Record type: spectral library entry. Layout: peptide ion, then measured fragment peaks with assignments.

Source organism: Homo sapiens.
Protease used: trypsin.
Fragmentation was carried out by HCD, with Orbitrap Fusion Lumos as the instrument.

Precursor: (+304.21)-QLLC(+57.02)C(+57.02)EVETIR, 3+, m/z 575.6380
110.071 10
116.017 4
120.081 5
136.076 6
175.119 17 y_1
178.064 8
178.407 62
213.123 4
230.170 9
233.180 4
262.086 4 C(+57.02)E-CO internal
288.203 7 y_2
290.080 5 C(+57.02)E internal
305.214 11 whole tag
310.176 3
321.069 4 C(+57.02)C(+57.02) internal
322.241 3
323.225 13
330.224 3
359.102 4
388.288 4
389.251 12 y_3
405.279 5 a_1
418.299 6
433.273 78 b_1
440.283 5
450.111 6 C(+57.02)C(+57.02)E internal
451.321 18
500.283 4 y_4-H2O
518.293 24 y_4
518.363 12 a_2
533.325 4
546.358 100 b_2
581.326 4
597.856 4
617.362 27 y_5
631.447 6 a_3
659.442 42 b_3
685.431 5
714.110 4
714.441 6
716.112 4
728.394 5 y_6-H2O
728.462 5
744.390 11
746.404 24 y_6
782.948 6
783.446 11
783.944 13
785.449 7
785.952 10
786.453 12
819.473 8 b_4
906.435 36 y_7
991.087 4
996.108 4
1049.445 4 y_8-NH3
1066.465 38 y_8
1404.746 8
1406.743 8
1408.749 4
1412.761 4
1414.775 5
1416.777 7
Confidence in the match: secure, 99%

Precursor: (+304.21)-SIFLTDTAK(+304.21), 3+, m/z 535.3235
120.081 28 Imm-F
136.076 3
145.097 5 TA-CO internal
171.076 4
173.092 3 TA internal
178.407 42
178.413 4
187.144 2 LT-CO internal
189.086 7 TD-CO internal
197.128 4 LT-H2O internal
199.071 4 TD-H2O internal
215.139 2 LT internal
217.081 11 TD internal
230.170 7
233.165 3
233.180 3
249.168 7
270.108 2
300.119 7 TDT-H2O internal
305.214 7 whole tag
312.155 3
318.129 2 TDT internal
337.711 2
343.160 2
344.197 2
360.714 4 y_4-H2O^2
374.236 2
388.288 4
392.246 16 b_1
410.766 3
418.299 4
424.764 3
433.769 3
434.270 3
435.234 2
450.316 3
451.320 77 y_1
477.336 6 a_2
487.321 6 b_2-H2O
505.331 50 b_2
508.341 5
517.367 11
522.357 51 y_2
524.298 3
605.394 2 y_3-H2O
623.405 20 y_3
630.452 11
635.443 2
651.399 2
652.399 100 b_3
720.421 6 y_4-H2O
734.445 2
737.487 4 a_4
738.432 11 y_4
750.467 4
765.483 33 b_4
782.401 2
802.438 2
821.469 6 y_5-H2O
839.479 7 y_5
857.439 3
859.461 2
866.532 4 b_5
981.558 6 b_6
Confidence in the match: secure, 99%

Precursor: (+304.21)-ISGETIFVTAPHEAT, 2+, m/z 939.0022
120.081 15 Imm-F
173.128 11
178.406 100
178.412 45
207.124 20
235.119 82
267.109 15
286.103 14
305.215 9 whole tag
330.181 11
364.162 31 PHE internal
366.141 11
390.304 9 a_1
418.299 28 b_1
435.199 28 APHE internal
444.262 13
453.267 14
457.204 20 y_4
467.188 10
468.278 23
469.749 15
505.268 35
524.773 10
525.266 10
526.801 11
527.303 12
533.779 60
536.246 12 y_5-H2O
554.257 59 y_5
560.291 11
569.297 41
569.327 51
604.816 20
618.357 9
625.294 8 y_6
691.395 16 b_4
753.411 12
779.935 19
792.443 41 b_5
830.459 13
843.954 8 b_13^2
844.457 29
879.975 17
887.515 11 b_6-H2O
905.527 61 b_6
911.499 10
930.500 8
1009.527 23
1052.594 38 b_7
1053.597 50 b_7+i
1066.549 17
1137.586 32
1151.662 26 b_8
1152.666 37 b_8+i
1208.623 20
1234.700 13 b_9-H2O
1235.703 24
1252.712 17 b_9
1253.713 30
1279.660 13
1305.738 14 b_10-H2O
1306.740 25
1323.750 10 b_10
1324.751 19
Confidence in the match: secure, 99%

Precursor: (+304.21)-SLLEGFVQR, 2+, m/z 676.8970
110.071 15
120.081 14 Imm-F
154.159 21
155.156 9
158.172 16
159.169 20
175.119 22 y_1
178.407 71
178.413 11
230.170 7
269.125 5
286.151 11 y_2-NH3
305.214 4 whole tag
321.699 6
350.209 3
363.217 9
372.222 17
392.247 11 b_1
402.743 3
418.299 3
451.321 11
505.331 16 b_2
576.372 3
588.322 5
606.336 34 y_5
611.351 7
618.415 8 b_3
622.337 3
630.452 4
642.389 4
667.891 5 parent-H2O^2
700.418 4
735.378 5 y_6
747.458 14 b_4
804.479 16 b_5
848.461 8 y_7
909.498 3
910.505 5
923.552 7 a_6
924.518 4
951.547 19 b_6
961.547 8 y_8
980.588 6
981.591 11
1048.579 6
1050.616 12 b_7
1123.623 13
1166.662 6
1170.664 4
1171.667 5
1174.630 7
1178.655 7
1179.645 7
1180.644 9
1190.661 19
1191.651 44
1192.649 73
1195.662 50
1196.663 56
1197.667 100
1220.647 5
1222.649 3
1223.655 4
1225.661 6
Confidence in the match: secure, 99%